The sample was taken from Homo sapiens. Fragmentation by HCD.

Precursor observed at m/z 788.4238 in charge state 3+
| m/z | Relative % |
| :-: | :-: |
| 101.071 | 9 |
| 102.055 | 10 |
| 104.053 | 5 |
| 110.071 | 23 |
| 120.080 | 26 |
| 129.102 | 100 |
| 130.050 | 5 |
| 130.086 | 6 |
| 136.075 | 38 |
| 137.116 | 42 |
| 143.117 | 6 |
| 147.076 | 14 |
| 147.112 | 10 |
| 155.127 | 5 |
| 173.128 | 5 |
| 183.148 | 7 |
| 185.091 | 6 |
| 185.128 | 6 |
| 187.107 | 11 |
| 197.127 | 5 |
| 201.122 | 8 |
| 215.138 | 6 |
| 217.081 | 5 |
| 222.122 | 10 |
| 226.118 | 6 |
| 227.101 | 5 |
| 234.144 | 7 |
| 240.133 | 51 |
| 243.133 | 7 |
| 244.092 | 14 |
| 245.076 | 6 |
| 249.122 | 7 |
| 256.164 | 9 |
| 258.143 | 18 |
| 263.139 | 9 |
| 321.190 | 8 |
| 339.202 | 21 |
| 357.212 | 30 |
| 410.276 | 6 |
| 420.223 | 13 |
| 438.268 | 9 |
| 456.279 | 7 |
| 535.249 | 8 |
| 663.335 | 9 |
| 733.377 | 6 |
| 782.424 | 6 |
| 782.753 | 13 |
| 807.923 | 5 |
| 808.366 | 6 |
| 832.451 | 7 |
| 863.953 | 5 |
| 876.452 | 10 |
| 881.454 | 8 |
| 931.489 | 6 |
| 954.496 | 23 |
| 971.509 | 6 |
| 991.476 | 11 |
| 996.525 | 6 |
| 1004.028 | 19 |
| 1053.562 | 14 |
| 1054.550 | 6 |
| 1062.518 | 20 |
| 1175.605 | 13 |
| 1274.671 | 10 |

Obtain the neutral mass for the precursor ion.
Multiplying (m/z − 1.00728) by 3 gives a neutral mass of 2362.250 Da.

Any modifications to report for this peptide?
No, there is none to report.

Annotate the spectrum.
y1 (147.112) | y2 (234.144) | y3 (420.223) | y4 (535.249) | y7 (876.452) | y8 (991.476) | y9 (1062.518) | y10 (1175.605) | y11 (1274.671) | y16 2+ (954.496) | y17 2+ (1004.028) | y18 2+ (1053.562) | b2 (258.143) | b3 (357.212) | b4 (456.279) | y1-H2O (129.102) | y1-NH3 (130.086) | y14-NH3 2+ (807.923) | b2-H2O (240.133) | b3-H2O (339.202) | b4-H2O (438.268) | a1 (102.055) | precursor-H2O 3+ (782.424) | precursor-NH3 3+ (782.753) | int. IA (185.128) | immonium Q (101.071) | immonium F (120.080)

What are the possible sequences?
EKVVFEQTKVIADNVKDWSK
Estimated probability: 99%

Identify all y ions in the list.
y1, y2, y3, y4, y7, y8, y9, y10, y11, y16, y17 and y18.

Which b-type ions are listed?
b2, b3 and b4.

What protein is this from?
Triosephosphate isomerase (TPI1, P60174), residues 141 to 160.